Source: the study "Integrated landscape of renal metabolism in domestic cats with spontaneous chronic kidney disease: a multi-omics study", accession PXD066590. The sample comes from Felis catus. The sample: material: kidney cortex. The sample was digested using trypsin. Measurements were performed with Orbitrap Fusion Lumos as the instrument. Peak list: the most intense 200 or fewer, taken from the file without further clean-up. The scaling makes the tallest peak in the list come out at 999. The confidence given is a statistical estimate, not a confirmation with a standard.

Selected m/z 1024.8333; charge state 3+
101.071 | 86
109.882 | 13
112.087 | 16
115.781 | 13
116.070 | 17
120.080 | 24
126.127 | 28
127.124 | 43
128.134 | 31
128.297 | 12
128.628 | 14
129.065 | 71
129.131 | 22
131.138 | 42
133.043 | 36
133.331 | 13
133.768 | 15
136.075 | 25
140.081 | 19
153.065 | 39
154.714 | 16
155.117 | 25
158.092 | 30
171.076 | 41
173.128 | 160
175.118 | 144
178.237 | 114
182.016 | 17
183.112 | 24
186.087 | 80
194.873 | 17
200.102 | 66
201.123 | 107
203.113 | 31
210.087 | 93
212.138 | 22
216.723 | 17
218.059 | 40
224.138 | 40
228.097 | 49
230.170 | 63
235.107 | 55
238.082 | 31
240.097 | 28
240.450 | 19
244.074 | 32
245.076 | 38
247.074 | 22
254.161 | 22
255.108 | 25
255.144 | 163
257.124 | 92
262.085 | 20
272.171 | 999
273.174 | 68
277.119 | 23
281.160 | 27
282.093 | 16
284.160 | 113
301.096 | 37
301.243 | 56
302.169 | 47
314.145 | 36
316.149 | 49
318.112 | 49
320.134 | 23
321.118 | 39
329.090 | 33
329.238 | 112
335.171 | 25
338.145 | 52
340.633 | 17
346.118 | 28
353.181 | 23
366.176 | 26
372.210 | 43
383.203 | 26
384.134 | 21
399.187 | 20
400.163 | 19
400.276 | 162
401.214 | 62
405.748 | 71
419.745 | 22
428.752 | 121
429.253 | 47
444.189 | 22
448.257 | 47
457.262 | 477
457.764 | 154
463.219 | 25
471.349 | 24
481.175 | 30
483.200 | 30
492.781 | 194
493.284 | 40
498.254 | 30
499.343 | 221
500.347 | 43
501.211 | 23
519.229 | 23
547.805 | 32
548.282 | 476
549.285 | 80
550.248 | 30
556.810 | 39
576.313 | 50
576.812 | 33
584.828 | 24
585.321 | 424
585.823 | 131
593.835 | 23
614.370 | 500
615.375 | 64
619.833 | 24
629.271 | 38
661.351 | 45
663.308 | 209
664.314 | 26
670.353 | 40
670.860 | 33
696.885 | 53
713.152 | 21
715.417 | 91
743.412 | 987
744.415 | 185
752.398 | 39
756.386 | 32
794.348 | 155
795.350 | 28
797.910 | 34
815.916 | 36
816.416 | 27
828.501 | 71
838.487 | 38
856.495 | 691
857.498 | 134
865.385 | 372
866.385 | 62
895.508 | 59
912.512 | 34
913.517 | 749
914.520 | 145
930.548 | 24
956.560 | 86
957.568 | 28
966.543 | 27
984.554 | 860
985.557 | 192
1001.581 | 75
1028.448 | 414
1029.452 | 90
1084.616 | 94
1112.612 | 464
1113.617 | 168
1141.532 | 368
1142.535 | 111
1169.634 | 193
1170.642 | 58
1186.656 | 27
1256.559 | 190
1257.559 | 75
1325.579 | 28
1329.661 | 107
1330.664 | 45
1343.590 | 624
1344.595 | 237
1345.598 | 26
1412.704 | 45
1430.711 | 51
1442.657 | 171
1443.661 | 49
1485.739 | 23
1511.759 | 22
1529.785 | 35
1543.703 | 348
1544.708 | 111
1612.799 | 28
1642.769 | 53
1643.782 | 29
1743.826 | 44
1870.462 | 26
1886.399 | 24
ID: [TMT6plex]-VAVDELGAQGC[Carbamidomethyl]TVTVSDLYAMDFEPR (99%)
Modified residues: a TMT 6/10/11-plex tag on the N-terminus and carbamidomethylation on C11; Elemental formula: C130[13C]4H211N32[15N]O45S2; Theoretical neutral mass: 3071.4783 Da; Precursor error: -0.1 ppm; Matched intensity: 78%; Bonds covered: 25 of 25; Protein's organism: Felis catus
Matched peaks: y2 (272.171), b5 (743.412), b8 (984.554), b7 (913.517), b6 (856.495), y11 (1343.590), b4 (614.370), y4 (548.282), b9 (1112.612), y8 (1028.448), y7 (865.385), y9 (1141.532), y13 (1543.703), y11 13C (1344.595), b3 (499.343), y5 (663.308), b10 (1169.634), b8 13C (985.557), y10 (1256.559), b5 13C (744.415), y12 (1442.657), b9 13C (1113.617), y2-NH3 (255.144), b2 (400.276), internal TV-CO (173.128), y6 (794.348), b7 13C (914.520), y1 (175.118), b6 13C (857.498), internal TVT-H2O (284.160), b1 (329.238), y9 13C (1142.535), y13 13C (1544.708), internal TV (201.123), b11 (1329.661), a9 (1084.616), internal GAQ (257.124), a5 (715.417), y8 13C (1029.452), immonium Q (101.071), a8 (956.560), internal QG (186.087), y4 13C (549.285), y10 13C (1257.559), a6 (828.501), internal GA (129.065), y2 13C (273.174), internal AQ (200.102), b4 13C (615.375), tag ion (230.170), y3 (401.214), y7 13C (866.385), b7-H2O (895.508), b10 13C (1170.642), a1 (301.243), internal YA (235.107), y14 (1642.769), b12 (1430.711), y12 13C (1443.661), internal SDL (316.149), internal AMD (318.112), internal TVT (302.169), b11 13C (1330.664), b12-H2O (1412.704), y15 (1743.826), tag reporter (127.124), b3 13C (500.347), tag reporter (131.138), internal GC[Carbamidomethyl] (218.059), b6-H2O (838.487), internal DE (245.076), internal GAQG (314.145), immonium C(cam) (133.043), b13 (1529.785), internal C[Carbamidomethyl]T-H2O (244.074), tag reporter (128.134), y1-NH3 (158.092), internal YAMD (481.175), y14 13C (1643.782), y11-H2O (1325.579), a8 13C (957.568), tag reporter (126.127), y6 13C (795.350), internal QGC[Carbamidomethyl] (346.118), b8-H2O (966.543), y5 13C (664.314), y11 13C2 (1345.598), y3-H2O (383.203), internal DLYA (463.219), immonium Y (136.075), immonium F (120.080), a3 (471.349), internal TV-H2O (183.112), internal FE (277.119), tag reporter (129.131), y2-H2O (254.161), b13-H2O (1511.759), internal MD (247.074), internal C[Carbamidomethyl]T (262.085), immonium R-NH3 (112.087)